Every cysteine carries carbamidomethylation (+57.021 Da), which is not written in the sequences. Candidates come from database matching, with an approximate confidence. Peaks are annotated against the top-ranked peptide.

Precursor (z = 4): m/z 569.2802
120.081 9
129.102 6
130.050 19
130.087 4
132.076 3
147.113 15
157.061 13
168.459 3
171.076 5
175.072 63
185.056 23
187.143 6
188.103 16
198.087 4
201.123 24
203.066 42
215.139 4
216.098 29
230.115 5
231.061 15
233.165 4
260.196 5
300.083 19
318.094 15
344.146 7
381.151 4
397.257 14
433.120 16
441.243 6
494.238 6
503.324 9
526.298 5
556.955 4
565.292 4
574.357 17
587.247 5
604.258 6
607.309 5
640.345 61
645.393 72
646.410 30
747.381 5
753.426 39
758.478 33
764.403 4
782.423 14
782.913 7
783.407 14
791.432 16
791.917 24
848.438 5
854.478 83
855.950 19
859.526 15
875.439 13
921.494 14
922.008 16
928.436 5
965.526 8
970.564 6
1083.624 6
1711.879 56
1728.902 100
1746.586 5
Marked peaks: 147.113 = y1 +K, 260.196 = y2 +L, 397.257 = y3 +H, 526.298 = y4 +E, 640.345 = y5 +N, 753.426 = y6 +L, 854.478 = y7 +T, 791.432 = y13 2+, 1728.902 = y14 +F, 921.494 = y15 2+ +L, 203.066 = b2 +DS, 318.094 = b3 +D, 433.120 = b4 +D, 129.102 = y1-H2O, 130.087 = y1-NH3, 782.423 = y13-H2O 2+, 782.913 = y13-NH3 2+, 1711.879 = y14-NH3, 855.950 = y14-H2O 2+, 185.056 = b2-H2O, 300.083 = b3-H2O, 175.072 = a2, 187.143 = int. TL-CO, 188.103 = int. NT-CO, 198.087 = int. NT-H2O, 215.139 = int. TL, 216.098 = int. NT, 230.115 = int. TQ, 231.061 = int. DD, 344.146 = int. DDL, 381.151 = int. NEH, 494.238 = int. LNEH, 120.081 = Imm-F
Candidate: DSDDLFDRLNTQTLNEHLK (99%)
Modified residues: none | Calculated monoisotopic mass: 2273.0924 Da | Precursor mass error: -0.3 ppm | Explained intensity: 66% | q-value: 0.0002 | Measured neutral mass: 2273.092 Da | Stretches of unproven order: D1-S2, D7-Q12

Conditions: The study's record names Spodoptera frugiperda and Trichoplusia ni. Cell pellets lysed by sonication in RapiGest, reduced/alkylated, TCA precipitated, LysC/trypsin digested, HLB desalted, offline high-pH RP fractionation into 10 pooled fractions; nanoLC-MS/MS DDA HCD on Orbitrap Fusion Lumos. Sample conditions: strain: High Five; material: cells; extract: tryptic peptides, high pH reversed-phase prefractionated; method: MaxQuant Andromeda peak list, HCD FTMS. Proteins were subjected to digestion with trypsin. The software merged each recognised isotope cluster into one peak at charge 1.